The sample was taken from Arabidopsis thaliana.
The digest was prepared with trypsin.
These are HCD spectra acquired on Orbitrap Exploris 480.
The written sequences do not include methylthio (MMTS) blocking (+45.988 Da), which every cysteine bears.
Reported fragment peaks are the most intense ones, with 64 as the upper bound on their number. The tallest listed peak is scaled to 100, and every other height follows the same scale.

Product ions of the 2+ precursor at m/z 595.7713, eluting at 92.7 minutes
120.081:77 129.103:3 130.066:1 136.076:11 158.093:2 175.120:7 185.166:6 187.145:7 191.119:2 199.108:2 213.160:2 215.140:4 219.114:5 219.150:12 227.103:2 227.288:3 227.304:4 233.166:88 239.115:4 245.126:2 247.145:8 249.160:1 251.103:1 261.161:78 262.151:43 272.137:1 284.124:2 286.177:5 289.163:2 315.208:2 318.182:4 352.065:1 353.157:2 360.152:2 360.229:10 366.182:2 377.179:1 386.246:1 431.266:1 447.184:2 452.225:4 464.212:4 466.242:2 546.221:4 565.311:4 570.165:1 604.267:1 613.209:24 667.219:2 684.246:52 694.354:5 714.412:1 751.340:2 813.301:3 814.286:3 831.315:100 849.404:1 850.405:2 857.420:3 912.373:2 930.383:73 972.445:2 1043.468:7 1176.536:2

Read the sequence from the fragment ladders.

The precursor, m/z 595.7713 with charge state 2+, has neutral mass 1189.528 Da.

y series | from C-terminus | start H2O + H+ (19.018):
y1 175.120: +156.102 = R
y2 262.151: +87.031 = S
y3 377.179: +115.028 = D
y4 464.212: +87.033 = S
y5 613.209: +148.997 = C(+45.99)
y6 684.246: +71.037 = A
y7 831.315: +147.069 = F
y8 930.383: +99.068 = V
y9 1043.468: +113.085 = L/I
The last y ion falls 147.07 short of MH+, which corresponds to F

From the N-terminus, the b series, with one proton (1.007) as its origin:
b2 261.161: +260.154 = tentatively F + L/I, order unknown
b3 360.229: +99.068 = V

Record: peptide FLVFACSDSR, matched; mass 1189.526 Da, calculated. These steps cannot tell L from I.

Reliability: almost certain, 99%
What each peak is: 120.08: F immonium | 158.09: y1-NH3+ | 175.12: y1+ | 185.17: LV-CO internal | 191.12: FA-CO internal | 213.16: LV internal | 219.11: FA internal | 219.15: VF-CO internal | 233.17: a2+ | 245.13: y2-NH3+ | 247.15: VF internal | 261.16: b2+ | 262.15: y2+ | 318.18: VFA internal | 352.07: CSD internal | 360.15: y3-NH3+ | 360.23: b3+ | 377.18: y3+ | 431.27: LVFA internal | 447.18: y4-NH3+ | 464.21: y4+ | 613.21: y5+ | 667.22: y6-NH3+ | 684.25: y6+ | 813.30: y7-H2O+ | 814.29: y7-NH3+ | 831.32: y7+ | 912.37: y8-H2O+ | 930.38: y8+ | 1043.47: y9+